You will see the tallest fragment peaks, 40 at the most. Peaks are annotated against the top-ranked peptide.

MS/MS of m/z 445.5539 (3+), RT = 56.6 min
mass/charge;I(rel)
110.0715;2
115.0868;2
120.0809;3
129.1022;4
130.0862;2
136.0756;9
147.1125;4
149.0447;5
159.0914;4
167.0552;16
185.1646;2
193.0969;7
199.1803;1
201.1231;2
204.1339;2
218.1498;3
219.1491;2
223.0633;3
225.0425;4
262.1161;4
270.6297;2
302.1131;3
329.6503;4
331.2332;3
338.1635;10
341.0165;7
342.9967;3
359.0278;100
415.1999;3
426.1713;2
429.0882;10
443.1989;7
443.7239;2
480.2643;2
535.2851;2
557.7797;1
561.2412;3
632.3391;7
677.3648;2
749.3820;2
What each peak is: 147.1125 [y1] | 218.1498 [y2] | 331.2332 [y3] | 632.3391 [y5] | 443.1989 [b4] | 270.6297 [b5^2] | 129.1022 [y1-H2O] | 130.0862 [y1-NH3] | 201.1231 [y2-NH3] | 426.1713 [b4-NH3] | 262.1161 [b5-NH3^2] | 136.0756 [imm Y] | 159.0914 [imm W]
Hits:
1) GDRNPYWDLAK - 0.90
PTMs: none
Calculated mass: 1333.6415 Da
Precursor mass error: -1.2 ppm
Intensity explained: 21%
Cleavages seen: 6 of 10
Measured neutral mass: 1333.640 Da
Stretches of unproven order: G1-N4, W7-D8

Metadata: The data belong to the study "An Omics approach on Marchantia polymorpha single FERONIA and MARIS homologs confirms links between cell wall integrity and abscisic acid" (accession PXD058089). Organism(s): Marchantia polymorpha. Digestion was done with trypsin. Fragment spectra were generated by HCD and measured on Q Exactive Plus.